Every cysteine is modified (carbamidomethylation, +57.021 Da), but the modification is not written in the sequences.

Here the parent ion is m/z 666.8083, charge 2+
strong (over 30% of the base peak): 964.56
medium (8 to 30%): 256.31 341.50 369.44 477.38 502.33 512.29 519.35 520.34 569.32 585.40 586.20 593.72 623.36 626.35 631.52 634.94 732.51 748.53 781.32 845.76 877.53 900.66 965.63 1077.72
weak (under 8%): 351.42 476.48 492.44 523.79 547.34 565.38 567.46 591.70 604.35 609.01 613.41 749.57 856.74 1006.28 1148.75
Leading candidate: SPAISEYGM(ox)YAK
Chance of being right: 99%
Lower-ranked matches: none found
Chemical formula: C59H89N13O20S
Theoretical neutral mass: 1331.6068 Da
Backbone bonds with an ion: 5 of 11
Protein: Discs large 5, isoform A (Dlg5, Q9VKG8)
Protein positions: 1000-1011
Observed mass: 1331.602 Da
Stretches of unproven order: E6-K12
Interpreted peaks: b3 (256.31), b4-H2O (351.42), b4 (369.44), y5 or b6 (585.40), y11²⁺ (623.36), y6 or b7 (748.53), y7 (877.53), y8 (964.56), y8 iso1 (965.63), y9 (1077.72), y10 (1148.75)

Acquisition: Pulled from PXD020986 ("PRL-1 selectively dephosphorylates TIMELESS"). The biological material was derived from Drosophila melanogaster. Recorded for this sample: strain: S2; material: cells, immunoprecipitated gel band. For digestion, trypsin was used. Acquisition: CID on LTQ Orbitrap Elite. Fragments were measured at unit resolution, so match them within 0.5 m/z.